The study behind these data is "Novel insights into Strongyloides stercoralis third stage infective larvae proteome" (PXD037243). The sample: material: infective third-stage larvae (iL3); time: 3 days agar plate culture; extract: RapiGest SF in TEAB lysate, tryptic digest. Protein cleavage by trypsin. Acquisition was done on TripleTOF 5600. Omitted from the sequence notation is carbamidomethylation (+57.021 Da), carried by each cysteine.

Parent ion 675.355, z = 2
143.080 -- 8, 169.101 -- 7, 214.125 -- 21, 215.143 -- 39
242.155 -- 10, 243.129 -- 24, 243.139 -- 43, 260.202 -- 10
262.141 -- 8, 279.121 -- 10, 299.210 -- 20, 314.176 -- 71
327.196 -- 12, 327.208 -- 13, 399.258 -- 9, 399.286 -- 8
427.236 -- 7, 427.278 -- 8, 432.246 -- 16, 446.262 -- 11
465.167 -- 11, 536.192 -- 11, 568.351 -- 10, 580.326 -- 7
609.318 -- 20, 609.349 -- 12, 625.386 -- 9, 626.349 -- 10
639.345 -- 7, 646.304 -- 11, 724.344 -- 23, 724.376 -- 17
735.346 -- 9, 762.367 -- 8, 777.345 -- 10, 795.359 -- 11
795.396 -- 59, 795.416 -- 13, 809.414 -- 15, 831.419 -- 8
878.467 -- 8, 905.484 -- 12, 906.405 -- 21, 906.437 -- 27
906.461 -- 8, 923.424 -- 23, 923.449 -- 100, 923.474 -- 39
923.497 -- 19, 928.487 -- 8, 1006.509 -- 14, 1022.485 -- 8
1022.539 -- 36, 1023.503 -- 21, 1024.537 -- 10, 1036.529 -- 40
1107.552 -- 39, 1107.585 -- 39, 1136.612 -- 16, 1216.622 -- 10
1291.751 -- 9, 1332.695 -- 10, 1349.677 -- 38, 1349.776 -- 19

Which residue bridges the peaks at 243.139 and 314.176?
gap=71.037; residue=alanine (A); residue mass=71.037

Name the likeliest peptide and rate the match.
LEALQADYDALK, very strong, 99%

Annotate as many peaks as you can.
[(260.202, "y2"), (446.262, "y4"), (609.318, "y5"), (724.344, "y6"), (795.396, "y7"), (923.449, "y8"), (1036.529, "y9"), (1107.552, "y10"), (243.139, "b2"), (314.176, "b3"), (626.349, "b6"), (906.405, "y8-NH3"), (215.143, "a2")]

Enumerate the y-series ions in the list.
y2, y4, y5, y6, y7, y8, y9 and y10.

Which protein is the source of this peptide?
Major antigen (A0A0K0ES28), residues 1057 to 1068.

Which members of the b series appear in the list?
b2, b3 and b6.